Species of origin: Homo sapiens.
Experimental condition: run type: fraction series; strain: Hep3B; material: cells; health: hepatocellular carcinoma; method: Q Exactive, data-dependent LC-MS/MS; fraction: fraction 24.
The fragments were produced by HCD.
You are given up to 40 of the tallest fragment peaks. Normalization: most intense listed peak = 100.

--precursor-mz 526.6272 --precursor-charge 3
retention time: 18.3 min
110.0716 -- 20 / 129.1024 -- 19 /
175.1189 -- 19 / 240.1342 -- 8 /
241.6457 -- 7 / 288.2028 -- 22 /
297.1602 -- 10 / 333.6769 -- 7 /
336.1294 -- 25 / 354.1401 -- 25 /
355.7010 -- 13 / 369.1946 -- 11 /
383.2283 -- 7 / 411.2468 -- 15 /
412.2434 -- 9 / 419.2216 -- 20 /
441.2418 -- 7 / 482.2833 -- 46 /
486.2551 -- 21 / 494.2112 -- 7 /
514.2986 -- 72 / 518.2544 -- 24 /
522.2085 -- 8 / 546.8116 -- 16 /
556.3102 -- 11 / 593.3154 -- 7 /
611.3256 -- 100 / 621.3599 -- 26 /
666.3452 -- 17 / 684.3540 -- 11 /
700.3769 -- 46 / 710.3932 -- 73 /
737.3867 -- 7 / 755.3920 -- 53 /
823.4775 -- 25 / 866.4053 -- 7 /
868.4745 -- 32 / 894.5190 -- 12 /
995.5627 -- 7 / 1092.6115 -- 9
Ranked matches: {"KEEVPTALVEAHVR": "99%"}
Modifications: none
Chemical formula: C69H116N20O22
Backbone bonds with an ion: 9 of 13
From protein: SWI/SNF complex subunit SMARCC2 (SMARCC2, Q8TAQ2)
Location: 704-717
Taxon: Homo sapiens
Observed mass: 1576.860 Da
Order not fixed by the main ion series: K1-V4, H12-V13
Assignments:
- y(1) +R, 175.1189
- y(3) +HV, 411.2468
- y(4) +A, 482.2833
- y(4)^2, 241.6457
- y(5) +E, 611.3256
- y(6) +V, 710.3932
- y(6)^2, 355.7010
- y(7) +L, 823.4775
- y(7)^2, 412.2434
- y(8) +A, 894.5190
- y(9) +T, 995.5627
- y(10) +P, 1092.6115
- y(10)^2, 546.8116
- b(4), 486.2551
- b(6) +PT, 684.3540
- b(7) +A, 755.3920
- b(8) +L, 868.4745
- y(5)-H2O, 593.3154
- y(5)-H2O^2, 297.1602
- b(2)-H2O, 240.1342
- b(6)-H2O, 666.3452
- b(6)-H2O^2, 333.6769
- b(7)-H2O, 737.3867
- b(7)-H2O^2, 369.1946
- internal-PTAL, 383.2283
- H immonium, 110.0716